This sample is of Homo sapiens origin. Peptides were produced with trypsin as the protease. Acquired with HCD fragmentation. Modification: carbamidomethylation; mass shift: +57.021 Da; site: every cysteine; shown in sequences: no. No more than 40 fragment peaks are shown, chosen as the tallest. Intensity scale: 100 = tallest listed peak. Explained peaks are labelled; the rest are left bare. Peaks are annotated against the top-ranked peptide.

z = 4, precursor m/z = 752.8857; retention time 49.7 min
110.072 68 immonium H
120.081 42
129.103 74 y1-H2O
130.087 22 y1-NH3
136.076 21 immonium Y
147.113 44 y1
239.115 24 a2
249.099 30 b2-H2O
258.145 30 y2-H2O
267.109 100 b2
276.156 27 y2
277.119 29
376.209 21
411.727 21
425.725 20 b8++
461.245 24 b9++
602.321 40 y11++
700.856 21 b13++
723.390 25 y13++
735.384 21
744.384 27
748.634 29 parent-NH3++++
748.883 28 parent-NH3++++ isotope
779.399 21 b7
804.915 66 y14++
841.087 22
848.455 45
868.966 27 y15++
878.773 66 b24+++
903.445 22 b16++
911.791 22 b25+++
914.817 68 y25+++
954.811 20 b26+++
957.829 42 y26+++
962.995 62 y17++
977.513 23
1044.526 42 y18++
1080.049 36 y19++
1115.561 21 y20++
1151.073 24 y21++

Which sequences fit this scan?
HEAEKLAAAYGMKYIETSARDAINVEK
How sure: confident

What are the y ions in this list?
y1, y2, y11, y13, y14, y15, y17, y18, y19, y20, y21, y25 and y26.

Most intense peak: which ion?
Ion b2 is the peak at m/z 267.109: the first 2 residues (HE), charge 1+.

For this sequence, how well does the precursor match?
The expected m/z is 752.8841, making the error +2.1 ppm.

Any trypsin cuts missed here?
Number missed: 3, directly after K5, K13 and R20.